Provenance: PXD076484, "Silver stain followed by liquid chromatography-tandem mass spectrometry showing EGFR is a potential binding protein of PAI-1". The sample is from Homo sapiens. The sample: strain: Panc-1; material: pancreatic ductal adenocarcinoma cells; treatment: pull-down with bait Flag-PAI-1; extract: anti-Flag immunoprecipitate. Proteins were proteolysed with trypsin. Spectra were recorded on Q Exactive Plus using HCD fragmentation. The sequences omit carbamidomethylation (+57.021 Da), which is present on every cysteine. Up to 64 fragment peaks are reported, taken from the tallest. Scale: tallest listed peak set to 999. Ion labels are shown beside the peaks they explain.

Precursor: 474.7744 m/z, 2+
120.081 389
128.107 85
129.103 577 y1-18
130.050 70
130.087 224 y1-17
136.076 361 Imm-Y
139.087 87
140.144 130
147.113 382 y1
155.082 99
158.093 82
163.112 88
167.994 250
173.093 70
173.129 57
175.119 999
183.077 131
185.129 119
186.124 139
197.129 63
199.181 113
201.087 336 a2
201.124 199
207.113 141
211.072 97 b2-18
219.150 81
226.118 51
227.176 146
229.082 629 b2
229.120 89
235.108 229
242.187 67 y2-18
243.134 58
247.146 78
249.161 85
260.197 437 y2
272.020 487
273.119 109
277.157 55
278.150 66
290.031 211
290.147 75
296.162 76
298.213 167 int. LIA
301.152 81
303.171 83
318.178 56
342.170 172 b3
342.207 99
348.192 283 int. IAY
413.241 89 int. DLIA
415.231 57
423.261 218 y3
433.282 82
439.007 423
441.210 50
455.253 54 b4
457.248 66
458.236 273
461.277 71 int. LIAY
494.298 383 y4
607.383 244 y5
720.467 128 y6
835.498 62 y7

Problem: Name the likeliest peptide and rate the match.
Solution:
- [Acetyl]-ADLIAYLK - 0.85

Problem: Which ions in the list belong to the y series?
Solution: y1, y2, y3, y4, y5, y6 and y7.